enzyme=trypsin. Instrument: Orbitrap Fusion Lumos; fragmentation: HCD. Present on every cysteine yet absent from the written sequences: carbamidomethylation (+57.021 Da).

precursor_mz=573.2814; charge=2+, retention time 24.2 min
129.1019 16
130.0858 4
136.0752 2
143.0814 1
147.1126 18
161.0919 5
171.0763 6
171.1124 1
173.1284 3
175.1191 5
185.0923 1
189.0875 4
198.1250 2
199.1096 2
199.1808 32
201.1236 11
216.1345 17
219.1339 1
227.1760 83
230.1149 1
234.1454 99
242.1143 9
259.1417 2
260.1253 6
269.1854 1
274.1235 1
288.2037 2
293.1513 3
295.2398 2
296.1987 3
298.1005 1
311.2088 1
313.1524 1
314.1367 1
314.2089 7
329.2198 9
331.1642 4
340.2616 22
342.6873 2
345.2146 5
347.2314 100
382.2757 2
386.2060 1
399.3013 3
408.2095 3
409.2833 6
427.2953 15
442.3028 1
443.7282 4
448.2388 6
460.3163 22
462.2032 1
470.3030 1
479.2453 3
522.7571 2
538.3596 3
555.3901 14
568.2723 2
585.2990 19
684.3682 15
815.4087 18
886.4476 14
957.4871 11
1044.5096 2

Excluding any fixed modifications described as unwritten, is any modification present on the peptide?
No modification to report.

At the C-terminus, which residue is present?
R, that is, arginine.

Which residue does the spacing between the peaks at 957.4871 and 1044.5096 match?
The residue mass of serine (S) is 87.0320, which matches the gap of 87.0225.

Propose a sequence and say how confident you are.
TSAAMVHCLR
Assignment confidence: 99%

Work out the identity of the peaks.
585.2990 y4; 815.4087 y6; 684.3682 y5; 886.4476 y7; 957.4871 y8; 242.1143 b3-18; 171.0763 b2-18; 260.1253 b3; 448.2388 y3; 175.1191 y1; 161.0919 a2; 331.1642 b4; 443.7282 y7^2+; 189.0875 b2; 479.2453 y8^2+; 408.2095 y6^2+; 342.6873 y5^2+; 568.2723 y4-17; 522.7571 y9^2+; 1044.5096 y9; 288.2037 y2; 462.2032 b5; 230.1149 internal-SAA; 313.1524 b4-18; 274.1235 internal-AAM

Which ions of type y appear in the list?
y1, y2, y3, y4, y5, y6, y7, y8 and y9.

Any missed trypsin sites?
None present.